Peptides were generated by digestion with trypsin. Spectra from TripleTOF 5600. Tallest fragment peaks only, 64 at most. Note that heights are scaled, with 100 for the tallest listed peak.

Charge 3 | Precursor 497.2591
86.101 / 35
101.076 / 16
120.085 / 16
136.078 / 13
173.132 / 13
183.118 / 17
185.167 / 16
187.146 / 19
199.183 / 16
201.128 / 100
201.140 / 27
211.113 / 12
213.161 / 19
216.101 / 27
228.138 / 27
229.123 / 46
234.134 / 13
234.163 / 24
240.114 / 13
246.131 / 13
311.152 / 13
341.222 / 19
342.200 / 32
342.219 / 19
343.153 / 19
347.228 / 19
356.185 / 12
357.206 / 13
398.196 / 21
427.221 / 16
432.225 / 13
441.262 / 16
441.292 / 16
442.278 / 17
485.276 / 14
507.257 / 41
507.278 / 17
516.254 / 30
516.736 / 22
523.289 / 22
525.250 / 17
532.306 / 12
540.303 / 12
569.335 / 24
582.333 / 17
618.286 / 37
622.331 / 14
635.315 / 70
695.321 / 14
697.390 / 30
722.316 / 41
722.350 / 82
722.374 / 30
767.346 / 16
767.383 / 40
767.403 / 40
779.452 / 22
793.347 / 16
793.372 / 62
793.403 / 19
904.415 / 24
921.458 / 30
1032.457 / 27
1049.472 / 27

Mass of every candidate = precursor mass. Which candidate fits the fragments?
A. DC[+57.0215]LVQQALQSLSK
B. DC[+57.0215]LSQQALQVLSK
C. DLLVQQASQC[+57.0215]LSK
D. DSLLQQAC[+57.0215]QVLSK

Chosen: C (DLLVQQASQC[+57.0215]LSK). Matched b and y ions: 1 for A, 1 for B, 11 for C and 1 for D.

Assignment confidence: very high, 99%
What each peak is:
y(3) +LSK 347.228
y(4) +C[+57.0215] 507.257
y(5) +Q 635.315
y(6) +S 722.350
y(7) +A 793.372
y(8) +Q 921.458
y(9)++ +Q 525.250
b(2) +DL 229.123
b(3) +L 342.200
b(5) +VQ 569.335
b(6) +Q 697.390
y(5)-NH3 618.286
y(8)-NH3 904.415
y(9)-H2O++ 516.254
y(9)-NH3++ 516.736
y(11)-H2O++ 622.331